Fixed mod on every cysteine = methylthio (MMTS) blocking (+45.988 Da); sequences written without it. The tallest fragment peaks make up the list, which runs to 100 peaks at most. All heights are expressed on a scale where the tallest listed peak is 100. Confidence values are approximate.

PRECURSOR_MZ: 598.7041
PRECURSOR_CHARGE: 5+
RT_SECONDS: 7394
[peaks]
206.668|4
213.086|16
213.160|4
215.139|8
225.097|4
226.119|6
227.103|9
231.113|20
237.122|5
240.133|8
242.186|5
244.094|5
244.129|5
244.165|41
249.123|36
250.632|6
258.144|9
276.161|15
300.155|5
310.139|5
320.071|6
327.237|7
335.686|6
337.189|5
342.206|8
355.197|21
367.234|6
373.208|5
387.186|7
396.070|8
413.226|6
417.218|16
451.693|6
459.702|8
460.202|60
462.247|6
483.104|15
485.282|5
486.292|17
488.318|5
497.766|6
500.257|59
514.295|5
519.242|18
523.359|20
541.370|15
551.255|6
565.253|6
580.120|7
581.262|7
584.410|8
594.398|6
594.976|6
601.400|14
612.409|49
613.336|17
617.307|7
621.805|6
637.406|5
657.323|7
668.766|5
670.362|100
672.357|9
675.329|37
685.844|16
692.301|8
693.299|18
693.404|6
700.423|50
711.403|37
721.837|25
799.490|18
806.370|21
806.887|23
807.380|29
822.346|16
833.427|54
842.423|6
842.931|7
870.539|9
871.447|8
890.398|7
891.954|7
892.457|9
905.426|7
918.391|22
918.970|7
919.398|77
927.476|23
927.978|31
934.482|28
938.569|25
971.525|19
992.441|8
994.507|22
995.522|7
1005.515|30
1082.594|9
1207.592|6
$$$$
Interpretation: IKGVDRESYANHLAEVAMATYGLSHTR
Probability: 98%
Modifications: none
Molecular formula: C129H205N39O41S
Calculated monoisotopic mass: 2988.4876 Da
Error: -1.2 ppm
Matched intensity: 30%
Bonds covered: 13 of 26
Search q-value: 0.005
Source protein: Pleiotropic ABC efflux transporter of multiple drugs (PDR5, P33302)
Neutral mass: 2988.484 Da
Order not shown by the fragments: I1-K2, G3-N11, L13-E15, H25-R27
What each peak is:
240.133 → int GLS-H2O
242.186 → b2
250.632 → y4 2+
258.144 → int GLS
300.155 → int AEV
335.686 → y6 2+
413.226 → y3
417.218 → y7 2+
500.257 → y4
594.976 → b16 3+
613.336 → y5
617.307 → b11 2+
670.362 → y6
685.844 → b12 2+
833.427 → y7
842.423 → b15 2+
842.931 → b15 2+ M+1
891.954 → b16 2+
892.457 → b16 2+ M+1
918.970 → b17-NH3 2+
927.476 → b17 2+
927.978 → b17 2+ M+1
934.482 → y8
1005.515 → y9
1207.592 → y11

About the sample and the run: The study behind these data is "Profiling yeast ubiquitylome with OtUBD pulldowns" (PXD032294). The sample originates from Saccharomyces cerevisiae. Sample conditions: material: whole cell lysate, affinity pulldown eluate; medium: YPD; time: mid-exponential phase. Protease: trypsin. The data come from Q Exactive.